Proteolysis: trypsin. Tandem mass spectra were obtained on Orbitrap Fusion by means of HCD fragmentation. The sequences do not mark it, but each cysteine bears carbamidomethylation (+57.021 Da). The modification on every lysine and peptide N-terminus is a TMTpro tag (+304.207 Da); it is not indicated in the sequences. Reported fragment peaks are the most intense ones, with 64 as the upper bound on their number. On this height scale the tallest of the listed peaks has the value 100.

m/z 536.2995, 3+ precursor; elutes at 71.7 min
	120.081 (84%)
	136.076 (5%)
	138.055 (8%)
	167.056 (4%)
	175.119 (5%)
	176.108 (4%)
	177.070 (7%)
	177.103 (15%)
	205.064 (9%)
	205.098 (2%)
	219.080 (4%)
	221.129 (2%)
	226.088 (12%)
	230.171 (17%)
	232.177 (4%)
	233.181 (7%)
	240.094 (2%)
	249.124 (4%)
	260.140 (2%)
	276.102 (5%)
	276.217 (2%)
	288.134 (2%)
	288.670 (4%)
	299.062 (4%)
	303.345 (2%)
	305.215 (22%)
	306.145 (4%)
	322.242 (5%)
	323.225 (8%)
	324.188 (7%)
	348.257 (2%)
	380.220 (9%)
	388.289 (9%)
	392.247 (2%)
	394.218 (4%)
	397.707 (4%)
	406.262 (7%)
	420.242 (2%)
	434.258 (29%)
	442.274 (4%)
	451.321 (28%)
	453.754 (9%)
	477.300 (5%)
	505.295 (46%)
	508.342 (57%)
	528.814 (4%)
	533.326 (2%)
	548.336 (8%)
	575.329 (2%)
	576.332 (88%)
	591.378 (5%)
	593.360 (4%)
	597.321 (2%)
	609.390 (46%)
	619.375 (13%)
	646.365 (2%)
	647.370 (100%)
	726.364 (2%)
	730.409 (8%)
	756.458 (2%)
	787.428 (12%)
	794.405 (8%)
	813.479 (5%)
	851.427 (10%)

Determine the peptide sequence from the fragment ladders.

The precursor at m/z 536.2995, charge 3+, has a neutral mass of 1605.877 Da.

y series, C-terminal residue first, counted from water plus a proton (19.018):
y1 451.321: +432.303 = K(+304.21)
y2 508.342: +57.021 = G
y3 609.390: +101.048 = T
y4 756.458: +147.068 = F
y5 813.479: +57.021 = G
The last y ion falls 793.40 short of MH+, which corresponds to an open gap

Stepping through the b ions from the N-terminus, beginning from a proton (1.007):
b1 434.258: +433.251 = E with the terminal +304.21
b2 505.295: +71.037 = A
b3 576.332: +71.037 = A
b4 647.370: +71.038 = A
b5 794.405: +147.035 = M(+15.99)
b6 851.427: +57.022 = G

The matched sequence, EAAAM[+15.9949]GFTGK, has a theoretical mass of 1605.868 Da.

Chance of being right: 0.99
Assignments:
- 120.08: imm F
- 177.07: internal M[+15.9949]G-CO
- 177.10: internal GF-CO
- 205.06: internal M[+15.9949]G
- 205.10: internal GF
- 219.08: internal AM[+15.9949]
- 221.13: internal FT-CO
- 249.12: internal FT
- 276.10: internal AM[+15.9949]G
- 288.13: internal GFT-H2O
- 305.22: whole tag
- 306.15: internal GFT
- 406.26: a1
- 434.26: b1
- 451.32: y1
- 477.30: a2
- 505.30: b2
- 508.34: y2
- 548.34: a3
- 576.33: b3
- 591.38: y3-H2O
- 609.39: y3
- 619.38: a4
- 647.37: b4
- 730.41: b5-CH4SO
- 756.46: y4
- 787.43: b6-CH4SO
- 794.41: b5
- 813.48: y5
- 851.43: b6